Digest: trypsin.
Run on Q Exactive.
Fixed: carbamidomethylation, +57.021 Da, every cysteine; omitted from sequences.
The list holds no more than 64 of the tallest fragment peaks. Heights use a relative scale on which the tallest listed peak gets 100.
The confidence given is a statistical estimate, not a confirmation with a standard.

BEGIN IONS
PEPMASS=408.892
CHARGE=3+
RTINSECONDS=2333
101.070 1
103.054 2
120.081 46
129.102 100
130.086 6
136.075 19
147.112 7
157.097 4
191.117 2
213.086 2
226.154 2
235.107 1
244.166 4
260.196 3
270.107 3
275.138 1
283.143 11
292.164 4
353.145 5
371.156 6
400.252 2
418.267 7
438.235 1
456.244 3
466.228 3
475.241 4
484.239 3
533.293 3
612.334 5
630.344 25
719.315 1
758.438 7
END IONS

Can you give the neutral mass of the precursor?
Multiplying (m/z − 1.00728) by 3 gives a neutral mass of 1223.654 Da.

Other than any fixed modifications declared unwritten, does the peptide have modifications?
Negative.

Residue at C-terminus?
Lysine, i.e. K.

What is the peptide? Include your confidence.
GVFYKPDGTLK (99%)

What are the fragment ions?
129.102: a2+; 120.081: imm. F; 630.344: y6+; 136.075: imm. Y; 758.438: y7+; 418.267: y4+; 147.112: y1+; 371.156: int. PDGT; 130.086: y1-NH3+; 612.334: y6-H2O+; 157.097: b2+; 292.164: int. YK; 270.107: int. PDG; 533.293: y5+; 260.196: y2+; 484.239: int. PDGTL; 226.154: int. KP; 213.086: int. PD; 400.252: y4-H2O+

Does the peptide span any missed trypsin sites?
No, none.